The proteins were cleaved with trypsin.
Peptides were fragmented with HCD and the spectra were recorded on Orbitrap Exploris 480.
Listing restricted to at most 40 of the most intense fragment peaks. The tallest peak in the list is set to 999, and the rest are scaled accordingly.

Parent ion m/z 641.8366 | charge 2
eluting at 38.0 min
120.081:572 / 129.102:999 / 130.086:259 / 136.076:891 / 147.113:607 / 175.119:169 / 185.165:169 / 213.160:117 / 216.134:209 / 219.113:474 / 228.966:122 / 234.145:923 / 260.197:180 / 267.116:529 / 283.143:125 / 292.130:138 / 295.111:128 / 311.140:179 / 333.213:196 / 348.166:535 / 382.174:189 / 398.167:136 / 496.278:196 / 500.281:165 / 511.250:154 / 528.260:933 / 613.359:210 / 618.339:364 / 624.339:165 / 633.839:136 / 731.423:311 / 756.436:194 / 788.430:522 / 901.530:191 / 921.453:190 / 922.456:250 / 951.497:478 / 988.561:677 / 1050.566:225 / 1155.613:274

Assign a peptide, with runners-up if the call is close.
1. YMSGLISMKPR | 99%

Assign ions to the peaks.
136.076: Imm-Y | 175.119: y1 | 267.116: a2 | 295.111: b2 | 618.339: y5 | 731.423: y6 | 901.530: y8 | 988.561: y9
Probably co-isolated: KGDNIIFYVSK [z=2] - 147.113: y1 | 234.145: y2 | 333.213: y3 | 496.278: y4 | 788.430: b7 | 951.497: b8 | 1050.566: b9